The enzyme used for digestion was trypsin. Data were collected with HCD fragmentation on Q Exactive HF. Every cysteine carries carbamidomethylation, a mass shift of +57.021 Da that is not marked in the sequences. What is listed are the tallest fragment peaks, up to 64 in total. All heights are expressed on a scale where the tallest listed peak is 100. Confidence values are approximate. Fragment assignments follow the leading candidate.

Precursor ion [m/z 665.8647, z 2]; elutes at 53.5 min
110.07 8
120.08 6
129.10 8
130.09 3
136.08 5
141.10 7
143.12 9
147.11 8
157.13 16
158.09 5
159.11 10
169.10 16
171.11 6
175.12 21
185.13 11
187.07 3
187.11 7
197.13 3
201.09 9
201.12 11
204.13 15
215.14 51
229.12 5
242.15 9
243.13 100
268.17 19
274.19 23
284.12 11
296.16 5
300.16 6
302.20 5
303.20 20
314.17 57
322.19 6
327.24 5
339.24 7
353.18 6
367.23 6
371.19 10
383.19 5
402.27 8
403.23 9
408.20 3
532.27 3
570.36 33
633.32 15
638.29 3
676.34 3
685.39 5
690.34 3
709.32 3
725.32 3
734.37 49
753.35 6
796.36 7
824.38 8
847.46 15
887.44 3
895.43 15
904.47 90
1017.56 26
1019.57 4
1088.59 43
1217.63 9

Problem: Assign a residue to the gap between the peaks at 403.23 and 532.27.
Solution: The residue mass of glutamate (E) is 129.04, which matches the gap of 129.04.

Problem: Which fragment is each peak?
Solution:
m/z 175.12: y1
m/z 274.19: y2
m/z 403.23: y3
m/z 532.27: y4
m/z 633.32: y5
m/z 734.37: y6
m/z 847.46: y7
m/z 904.47: y8
m/z 1017.56: y9
m/z 1088.59: y10
m/z 1217.63: y11
m/z 243.13: b2
m/z 314.17: b3
m/z 158.09: y1-NH3
m/z 887.44: y8-NH3
m/z 296.16: b3-H2O
m/z 215.14: a2
m/z 143.12: LG-CO internal
m/z 157.13: AL-CO internal
m/z 171.11: LG internal
m/z 185.13: AL internal
m/z 201.09: EA internal
m/z 201.12: EV-CO internal
m/z 229.12: EV internal
m/z 242.15: ALG internal
m/z 371.19: EALG internal

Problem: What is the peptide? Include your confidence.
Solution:
- IEALGITTEEVR (confidence 99%)

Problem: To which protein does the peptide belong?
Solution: ABC transporter domain-containing protein (PHATRDRAFT_27838, B7G0T6), residues 497 to 508.

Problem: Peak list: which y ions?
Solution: y1, y2, y3, y4, y5, y6, y7, y8, y9, y10 and y11.